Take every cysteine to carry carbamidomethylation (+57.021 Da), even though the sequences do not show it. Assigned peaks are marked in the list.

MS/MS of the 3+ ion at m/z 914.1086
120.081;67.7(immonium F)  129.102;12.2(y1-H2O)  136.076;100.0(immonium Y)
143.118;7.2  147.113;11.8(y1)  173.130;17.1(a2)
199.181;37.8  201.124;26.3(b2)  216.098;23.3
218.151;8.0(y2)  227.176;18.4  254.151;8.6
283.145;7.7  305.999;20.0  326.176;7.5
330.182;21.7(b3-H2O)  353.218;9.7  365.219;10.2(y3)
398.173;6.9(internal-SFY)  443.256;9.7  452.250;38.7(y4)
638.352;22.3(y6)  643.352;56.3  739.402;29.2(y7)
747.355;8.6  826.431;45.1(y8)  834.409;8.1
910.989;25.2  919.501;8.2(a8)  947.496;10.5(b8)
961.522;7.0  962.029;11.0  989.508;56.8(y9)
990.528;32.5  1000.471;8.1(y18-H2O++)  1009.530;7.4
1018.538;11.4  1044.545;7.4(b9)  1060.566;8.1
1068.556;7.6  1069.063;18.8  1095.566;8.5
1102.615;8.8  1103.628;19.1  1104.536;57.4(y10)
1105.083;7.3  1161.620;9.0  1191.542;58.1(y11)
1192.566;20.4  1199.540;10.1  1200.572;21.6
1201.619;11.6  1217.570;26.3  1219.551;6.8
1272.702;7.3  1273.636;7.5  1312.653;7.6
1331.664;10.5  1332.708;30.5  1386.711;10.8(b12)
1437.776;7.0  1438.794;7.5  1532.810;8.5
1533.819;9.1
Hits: {"ISFYVLHSPLDNYSDYSTSVSFAK": "secure"}
Modifications: none
Calculated monoisotopic mass: 2739.3068 Da
Precursor mass error: -1.0 ppm
Bonds covered: 14 of 23
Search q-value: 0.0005
Protein: GTP cyclohydrolase 1 type 2 homolog (CD630_06720, Q189L6)
Organism: Clostridioides difficile
Measured neutral mass: 2739.304 Da

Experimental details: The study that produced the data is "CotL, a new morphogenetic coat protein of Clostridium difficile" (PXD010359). Material from Clostridioides difficile 630 was analysed. The study characterises CotL, a spore coat protein of Clostridioides difficile needed for assembly of the spore coat and exosporium. Shotgun proteomics of purified spores was used to identify spore proteins. Only one run, from strain 630 spores, is deposited here. Sample conditions: strain: 630; material: spores; extract: total spore proteins, urea 8 M. The digesting enzyme was trypsin. The mass spectrometer used was Q Exactive HF, with HCD as the fragmentation method.